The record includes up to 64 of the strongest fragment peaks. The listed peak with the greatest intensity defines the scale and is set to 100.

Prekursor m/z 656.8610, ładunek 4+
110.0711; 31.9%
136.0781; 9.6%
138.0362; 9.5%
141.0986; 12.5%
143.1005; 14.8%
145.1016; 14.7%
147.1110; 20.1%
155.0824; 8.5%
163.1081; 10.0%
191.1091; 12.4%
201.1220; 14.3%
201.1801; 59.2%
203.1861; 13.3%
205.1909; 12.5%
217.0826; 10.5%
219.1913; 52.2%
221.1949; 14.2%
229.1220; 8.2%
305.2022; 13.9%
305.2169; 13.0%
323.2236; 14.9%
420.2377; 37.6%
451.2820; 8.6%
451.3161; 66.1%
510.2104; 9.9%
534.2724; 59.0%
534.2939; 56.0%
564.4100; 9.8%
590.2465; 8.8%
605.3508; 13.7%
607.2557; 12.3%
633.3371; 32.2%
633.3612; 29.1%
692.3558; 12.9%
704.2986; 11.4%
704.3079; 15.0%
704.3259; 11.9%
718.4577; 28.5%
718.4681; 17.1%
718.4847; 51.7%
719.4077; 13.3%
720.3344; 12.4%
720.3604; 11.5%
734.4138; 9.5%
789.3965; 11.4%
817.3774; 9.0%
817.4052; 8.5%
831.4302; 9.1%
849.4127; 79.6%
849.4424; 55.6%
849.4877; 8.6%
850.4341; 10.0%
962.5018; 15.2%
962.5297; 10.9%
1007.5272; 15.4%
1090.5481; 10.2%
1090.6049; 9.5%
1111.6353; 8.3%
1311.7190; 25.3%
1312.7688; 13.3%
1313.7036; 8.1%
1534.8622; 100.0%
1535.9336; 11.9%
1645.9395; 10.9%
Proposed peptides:
* (+304.21)-DNVTDLQPPGGSHGNLPGLK(+304.21) (99%)
Chemical formula: C100[13C]14H186N32[15N]2O36; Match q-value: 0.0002; Order not shown by the fragments: T4-D5, P9-L16, P17-G18
Fragment assignments: 110.0711 -> imm. H; 420.2377 -> b1; 451.3161 -> y1; 534.2724 -> b2; 564.4100 -> y2; 605.3508 -> a3; 633.3612 -> b3; 718.4847 -> y4; 719.4077 -> y12(2+); 831.4302 -> b5-18; 849.4127 -> b5; 962.5018 -> b6; 1090.5481 -> b7; 1534.8622 -> y13

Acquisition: Source organism: Arachis hypogaea. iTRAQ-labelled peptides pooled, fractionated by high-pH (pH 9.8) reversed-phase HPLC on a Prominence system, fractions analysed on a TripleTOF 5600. The sample: run type: fraction series; material: shell; extract: high-pH reversed-phase peptide fraction; itraq channels: mixed treatment conditions. Cleaved with trypsin. For these measurements the instrument was TripleTOF 5600.